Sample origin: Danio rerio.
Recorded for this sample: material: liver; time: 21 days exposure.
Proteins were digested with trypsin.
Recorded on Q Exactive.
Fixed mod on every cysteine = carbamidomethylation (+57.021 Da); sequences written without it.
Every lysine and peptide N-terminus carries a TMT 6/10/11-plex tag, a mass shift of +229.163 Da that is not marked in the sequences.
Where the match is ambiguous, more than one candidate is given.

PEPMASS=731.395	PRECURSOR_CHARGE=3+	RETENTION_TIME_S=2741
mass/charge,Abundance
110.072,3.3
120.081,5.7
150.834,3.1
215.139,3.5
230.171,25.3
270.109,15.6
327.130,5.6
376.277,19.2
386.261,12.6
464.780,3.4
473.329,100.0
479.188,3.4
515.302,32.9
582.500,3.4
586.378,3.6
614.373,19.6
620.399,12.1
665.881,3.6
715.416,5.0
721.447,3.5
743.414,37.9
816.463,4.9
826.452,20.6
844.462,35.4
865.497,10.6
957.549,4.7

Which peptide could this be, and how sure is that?
1) GVEVETITPGDGSTFPK: 99%

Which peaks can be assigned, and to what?
- 473.329: y2
- 743.414: b5
- 844.462: b6
- 515.302: b3
- 230.171: tag ion
- 826.452: b6-H2O
- 614.373: b4
- 376.277: y1
- 270.109: int(PGD)
- 386.261: b2
- 620.399: y3
- 865.497: y6
- 120.081: immonium F
- 327.130: int(PGDG)
- 715.416: a5
- 816.463: a6
- 957.549: b7
- 586.378: a4
- 215.139: int(TI)
- 721.447: y4

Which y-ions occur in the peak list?
y1, y2, y3, y4 and y6.

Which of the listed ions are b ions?
b2, b3, b4, b5, b6 and b7.

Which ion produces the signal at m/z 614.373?
At m/z 614.373: b4, corresponding to the first 4 residues (GVEV), charge 1+.

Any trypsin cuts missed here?
The peptide contains none.